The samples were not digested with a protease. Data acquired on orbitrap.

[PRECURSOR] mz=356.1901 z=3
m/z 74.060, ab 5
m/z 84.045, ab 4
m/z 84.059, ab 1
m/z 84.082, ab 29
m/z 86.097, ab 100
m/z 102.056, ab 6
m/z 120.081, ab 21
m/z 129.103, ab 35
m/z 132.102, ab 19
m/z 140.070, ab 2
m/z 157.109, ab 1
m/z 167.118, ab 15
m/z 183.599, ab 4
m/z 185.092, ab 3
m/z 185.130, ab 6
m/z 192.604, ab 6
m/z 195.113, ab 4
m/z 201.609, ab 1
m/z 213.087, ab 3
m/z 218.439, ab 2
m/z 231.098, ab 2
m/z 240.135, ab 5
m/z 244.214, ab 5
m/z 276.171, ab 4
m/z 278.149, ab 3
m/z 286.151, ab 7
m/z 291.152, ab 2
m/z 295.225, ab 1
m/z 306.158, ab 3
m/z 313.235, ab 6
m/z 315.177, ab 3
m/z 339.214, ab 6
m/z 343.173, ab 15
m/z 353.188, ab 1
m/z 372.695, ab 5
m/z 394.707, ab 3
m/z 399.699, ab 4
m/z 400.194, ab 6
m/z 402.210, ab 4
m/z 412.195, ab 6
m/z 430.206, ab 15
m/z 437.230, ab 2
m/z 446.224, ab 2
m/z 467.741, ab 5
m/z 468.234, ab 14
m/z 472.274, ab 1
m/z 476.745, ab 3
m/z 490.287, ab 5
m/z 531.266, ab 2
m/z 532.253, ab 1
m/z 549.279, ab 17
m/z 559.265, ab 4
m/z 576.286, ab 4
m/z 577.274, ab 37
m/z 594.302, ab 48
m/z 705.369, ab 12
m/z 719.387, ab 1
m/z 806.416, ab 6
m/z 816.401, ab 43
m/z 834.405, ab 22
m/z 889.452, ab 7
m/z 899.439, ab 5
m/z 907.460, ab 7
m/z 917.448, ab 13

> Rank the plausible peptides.
1. REGSFKETI | confident

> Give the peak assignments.
y1: 132.102
y4: 490.287
b2: 286.151
b3: 343.173
b4: 430.206
b5: 577.274
b6: 705.369
b6++: 353.188
b7: 834.405
b8++: 468.234
y4-H2O: 472.274
b4-H2O: 412.195
b5-H2O: 559.265
b7-H2O: 816.401
b8-H2O: 917.448
a3: 315.177
a4: 402.210
a5: 549.279
a7: 806.416
internal ET-H2O: 213.087
internal ET: 231.098
internal FK: 276.171
immonium T: 74.060
immonium E-H2O: 84.045
immonium K-NH3: 84.082
immonium L/I: 86.097
immonium E: 102.056
immonium F: 120.081

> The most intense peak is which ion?
mz=86.097; ion=immonium L/I; description=the immonium ion of leucine or isoleucine

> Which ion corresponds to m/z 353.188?
m/z 353.188 represents b6++, namely the first 6 residues (REGSFK), charge 2+.